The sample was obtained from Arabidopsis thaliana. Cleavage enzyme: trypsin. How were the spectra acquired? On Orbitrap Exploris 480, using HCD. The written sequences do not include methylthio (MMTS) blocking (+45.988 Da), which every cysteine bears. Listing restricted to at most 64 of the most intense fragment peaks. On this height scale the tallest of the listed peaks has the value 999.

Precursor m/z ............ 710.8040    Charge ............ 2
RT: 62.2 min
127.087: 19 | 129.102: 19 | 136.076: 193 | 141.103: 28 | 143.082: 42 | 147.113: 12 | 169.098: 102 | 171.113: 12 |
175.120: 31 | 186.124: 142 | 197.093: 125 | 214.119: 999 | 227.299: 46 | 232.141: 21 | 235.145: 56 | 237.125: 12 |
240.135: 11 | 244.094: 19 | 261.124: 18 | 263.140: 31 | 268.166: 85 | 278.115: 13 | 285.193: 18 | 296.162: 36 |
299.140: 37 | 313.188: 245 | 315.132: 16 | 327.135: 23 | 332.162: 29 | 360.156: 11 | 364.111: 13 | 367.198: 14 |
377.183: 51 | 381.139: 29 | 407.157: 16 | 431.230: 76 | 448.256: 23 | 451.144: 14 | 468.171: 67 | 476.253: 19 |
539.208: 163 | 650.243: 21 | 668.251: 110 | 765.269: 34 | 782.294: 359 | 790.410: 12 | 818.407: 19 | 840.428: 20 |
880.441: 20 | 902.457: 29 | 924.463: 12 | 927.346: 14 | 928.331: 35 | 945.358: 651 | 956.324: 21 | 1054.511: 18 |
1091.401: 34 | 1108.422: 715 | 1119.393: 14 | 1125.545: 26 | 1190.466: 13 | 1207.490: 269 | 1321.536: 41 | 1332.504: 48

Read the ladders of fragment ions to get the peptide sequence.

Converting the precursor at m/z 710.8040 (2+) to neutral mass gives 1419.593 Da.

Here is the y series, read from the C-terminus and starting from water plus a proton (19.018):
y1 175.120: +156.102 = R
y2 232.141: +57.021 = G
y3 381.139: +148.998 = C(+45.99)
y4 468.171: +87.032 = S
y5 539.208: +71.037 = A
y6 668.251: +129.043 = E
y7 782.294: +114.043 = N
y8 945.358: +163.064 = Y
y9 1108.422: +163.064 = Y
y10 1207.490: +99.068 = V
y11 1321.536: +114.046 = N
Final y -> MH+: 99.06 = V

b series from the N-terminal end, starting value H+ (1.007):
b2 214.119: +213.112 = perhaps G + R, or N + V (order unknown)
b3 313.188: +99.069 = V
b4 476.253: +163.065 = Y

The sequence assigned to this spectrum is VNVYYNEASCGR, and its computed mass is 1419.591 Da.

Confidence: 99%
Fragment annotation:
m/z 214.12: b2
m/z 1108.42: y9
m/z 945.36: y8
m/z 782.29: y7
m/z 1207.49: y10
m/z 313.19: b3
m/z 136.08: Y immonium
m/z 539.21: y5
m/z 186.12: a2
m/z 197.09: b2-NH3
m/z 668.25: y6
m/z 468.17: y4
m/z 235.15: internal-VY-CO
m/z 377.18: internal-NVY
m/z 1321.54: y11
m/z 299.14: internal-YY-CO
m/z 296.16: b3-NH3
m/z 928.33: y8-NH3
m/z 765.27: y7-NH3
m/z 1091.40: y9-NH3
m/z 175.12: y1
m/z 263.14: internal-VY
m/z 381.14: y3
m/z 448.26: a4
m/z 327.14: internal-YY
m/z 650.24: y6-H2O
m/z 232.14: y2
m/z 476.25: b4
m/z 244.09: internal-NE
m/z 285.19: a3
m/z 407.16: internal-YNE
m/z 315.13: internal-NEA
m/z 927.35: y8-H2O
m/z 451.14: y4-NH3
m/z 278.12: internal-YN
m/z 364.11: y3-NH3
m/z 1190.47: y10-NH3